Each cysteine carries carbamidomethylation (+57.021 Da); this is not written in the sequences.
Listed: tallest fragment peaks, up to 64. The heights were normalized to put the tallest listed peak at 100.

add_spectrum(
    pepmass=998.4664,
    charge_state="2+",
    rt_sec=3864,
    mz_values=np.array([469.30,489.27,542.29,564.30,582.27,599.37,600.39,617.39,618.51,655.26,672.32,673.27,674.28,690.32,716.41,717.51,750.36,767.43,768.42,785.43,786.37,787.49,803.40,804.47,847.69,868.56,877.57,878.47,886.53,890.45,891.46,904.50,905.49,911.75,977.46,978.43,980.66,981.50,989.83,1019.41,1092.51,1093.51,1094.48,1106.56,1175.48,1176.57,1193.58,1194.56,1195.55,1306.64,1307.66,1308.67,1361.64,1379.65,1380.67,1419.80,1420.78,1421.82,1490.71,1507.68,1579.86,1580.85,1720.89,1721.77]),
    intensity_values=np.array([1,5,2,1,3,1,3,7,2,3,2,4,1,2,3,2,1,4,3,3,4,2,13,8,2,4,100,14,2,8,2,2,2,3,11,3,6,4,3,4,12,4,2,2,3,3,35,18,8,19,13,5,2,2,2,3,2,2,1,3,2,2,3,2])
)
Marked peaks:
- y4, 489.27
- y5-NH3, 600.39
- y5, 617.39
- y5+i, 618.51
- b7-H2O, 672.32
- b7-NH3, 673.27
- b7-NH3+i, 674.28
- b7, 690.32
- y6, 716.41
- b8 or y7, 803.40
- y8, 890.45
- y8+i, 891.46
- b9, 904.50
- y9, 977.46
- y9+i, 978.43
- b10, 1019.41
- y10, 1092.51
- y10+i, 1093.51
- b11, 1106.56
- y11, 1193.58
- y11+i, 1194.56
- y12, 1306.64
- y12+i, 1307.66
- b14-H2O, 1361.64
- b14, 1379.65
- y13, 1419.80
- y13+i, 1420.78
- b15, 1507.68
- y14, 1579.86
- y14+i, 1580.85
- b17, 1720.89
- b17+i, 1721.77
Proposed sequence: SSGANCIITDSSSVQNVEK (secure, 99%)
Theoretical neutral mass: 1994.9215 Da; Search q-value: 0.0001; Residues the ladder does not order: S1-N5, N16-V17, E18-K19

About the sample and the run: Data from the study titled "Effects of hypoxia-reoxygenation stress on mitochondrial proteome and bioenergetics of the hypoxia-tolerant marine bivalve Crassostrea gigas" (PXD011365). Sample: Magallana gigas. Conditions of this sample: material: gill mitochondria; extract: phosphoprotein-enriched mitochondrial proteins. The peptides result from digestion with trypsin. Peptide fragmentation: CID. Fragment m/z values are accurate only to about 0.5.